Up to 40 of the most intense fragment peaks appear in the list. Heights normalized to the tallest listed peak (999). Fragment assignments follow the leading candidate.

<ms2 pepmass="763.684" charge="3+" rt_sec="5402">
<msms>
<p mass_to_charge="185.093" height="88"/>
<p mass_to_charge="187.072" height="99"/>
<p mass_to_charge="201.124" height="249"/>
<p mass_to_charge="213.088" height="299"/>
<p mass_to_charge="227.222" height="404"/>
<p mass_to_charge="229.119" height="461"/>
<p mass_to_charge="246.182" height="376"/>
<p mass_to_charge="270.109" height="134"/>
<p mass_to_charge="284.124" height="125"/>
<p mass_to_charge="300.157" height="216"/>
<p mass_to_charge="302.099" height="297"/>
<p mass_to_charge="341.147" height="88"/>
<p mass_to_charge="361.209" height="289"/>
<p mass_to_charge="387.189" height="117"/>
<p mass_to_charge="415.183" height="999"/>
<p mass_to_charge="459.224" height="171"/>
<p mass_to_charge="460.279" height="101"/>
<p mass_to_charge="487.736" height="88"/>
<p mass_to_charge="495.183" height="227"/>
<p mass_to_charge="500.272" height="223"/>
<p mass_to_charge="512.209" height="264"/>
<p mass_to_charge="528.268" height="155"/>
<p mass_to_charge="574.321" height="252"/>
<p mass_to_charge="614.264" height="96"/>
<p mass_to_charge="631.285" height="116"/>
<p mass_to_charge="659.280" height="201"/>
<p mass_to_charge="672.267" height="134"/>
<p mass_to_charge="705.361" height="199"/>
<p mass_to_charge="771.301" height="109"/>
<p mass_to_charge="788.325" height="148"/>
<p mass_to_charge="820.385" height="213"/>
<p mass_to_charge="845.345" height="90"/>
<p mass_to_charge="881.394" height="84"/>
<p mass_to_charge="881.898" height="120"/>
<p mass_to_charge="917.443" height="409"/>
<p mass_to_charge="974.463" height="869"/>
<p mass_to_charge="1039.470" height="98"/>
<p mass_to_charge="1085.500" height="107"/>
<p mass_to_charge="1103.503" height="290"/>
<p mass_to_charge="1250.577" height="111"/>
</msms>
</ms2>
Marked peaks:
mz,ion
246.182,y2
361.209,y3
460.279,y4
574.321,y5
705.361,y6
820.385,y7
917.443,y8
459.224,y8^2
974.463,y9
487.736,y9^2
1103.503,y10
1250.577,y11
881.394,y17^2
229.119,b2
300.157,b3
415.183,b4
528.268,b5
1039.470,b11
1085.500,y10-H2O
201.124,a2
387.189,a4
500.272,a5
185.093,int PD-CO
187.072,int DA
213.088,int PD
270.109,int GPD
284.124,int PDA
302.099,int DAD
341.147,int PDAG
512.209,int PDAGGN
672.267,int PDMNVD
881.898,y17^2+i
First choice: LDADIPDAGGNFEGPDMNVDVK
How sure: near certain
Modified residues: none; Elemental formula: C97H149N25O37S; Calculated monoisotopic mass: 2288.0267 Da; Intensity explained: 85%; Cleavages seen: 14 of 21; From protein: AHNAK nucleoprotein (ahnak, F1QZ50); Residues whose order the peaks leave open: L1-D2, P6-N11, V21-K22

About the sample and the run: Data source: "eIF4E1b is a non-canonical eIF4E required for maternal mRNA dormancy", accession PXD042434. The sample was prepared from Danio rerio. Digestion: trypsin. Peptides were fragmented with HCD.